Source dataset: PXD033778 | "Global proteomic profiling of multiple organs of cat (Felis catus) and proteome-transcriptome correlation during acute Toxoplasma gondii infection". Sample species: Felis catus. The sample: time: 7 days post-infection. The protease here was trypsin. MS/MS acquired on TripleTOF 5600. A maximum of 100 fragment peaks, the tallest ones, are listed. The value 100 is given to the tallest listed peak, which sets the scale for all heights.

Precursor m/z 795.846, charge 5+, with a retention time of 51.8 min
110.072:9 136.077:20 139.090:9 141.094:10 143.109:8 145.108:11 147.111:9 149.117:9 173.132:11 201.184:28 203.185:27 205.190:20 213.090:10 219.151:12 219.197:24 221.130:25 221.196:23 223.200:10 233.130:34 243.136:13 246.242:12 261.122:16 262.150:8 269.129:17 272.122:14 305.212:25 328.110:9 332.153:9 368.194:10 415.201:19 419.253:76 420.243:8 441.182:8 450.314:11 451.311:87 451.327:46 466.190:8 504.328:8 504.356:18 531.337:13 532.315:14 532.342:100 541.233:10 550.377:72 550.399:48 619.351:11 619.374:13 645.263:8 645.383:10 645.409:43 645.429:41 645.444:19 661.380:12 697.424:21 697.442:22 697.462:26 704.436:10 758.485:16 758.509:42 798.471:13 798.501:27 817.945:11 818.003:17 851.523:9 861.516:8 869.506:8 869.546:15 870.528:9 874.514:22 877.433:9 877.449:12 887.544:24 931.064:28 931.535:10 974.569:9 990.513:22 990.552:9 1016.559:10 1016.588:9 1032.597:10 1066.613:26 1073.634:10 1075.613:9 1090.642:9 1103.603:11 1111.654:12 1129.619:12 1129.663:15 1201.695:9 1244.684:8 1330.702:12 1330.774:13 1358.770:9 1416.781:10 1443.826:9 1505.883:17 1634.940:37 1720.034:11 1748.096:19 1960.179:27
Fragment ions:
- imm. Y, 136.077
- int(PY), 261.122
- int(VGD), 272.122
- tag ion, 305.212
- int(DDP), 328.110
- b1, 419.253
- y1, 451.311
- b2, 532.342
- y2, 550.377
- int(EGK[+304.2054]), 619.374
- b3, 645.429
- y3, 697.462
- b4, 758.509
- y4, 798.501
- y5-H2O, 851.523
- y5, 869.546
- b5-NH3, 870.528
- b10 2+, 874.514
- b5, 887.544
- b11 2+, 931.064
- b6, 1016.588
- y6, 1032.597
- b14 2+, 1066.613
- b7, 1073.634
- y7-H2O, 1111.654
- y7, 1129.663
- y8, 1244.684
- b9, 1634.940
- b12, 1960.179
Interpretation: [+304.2054]-NIILEEGK[+304.2054]EILVGDVGQTVDDPYATFVK[+304.2054], probability 99%
Calculated mass: 3974.2020 Da
Intensity explained: 45%
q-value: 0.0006
Protein: ADF-H domain-containing protein (MANF, A0ABI7ZQ15)
Position in protein: 90-117
Measured neutral mass: 3974.194 Da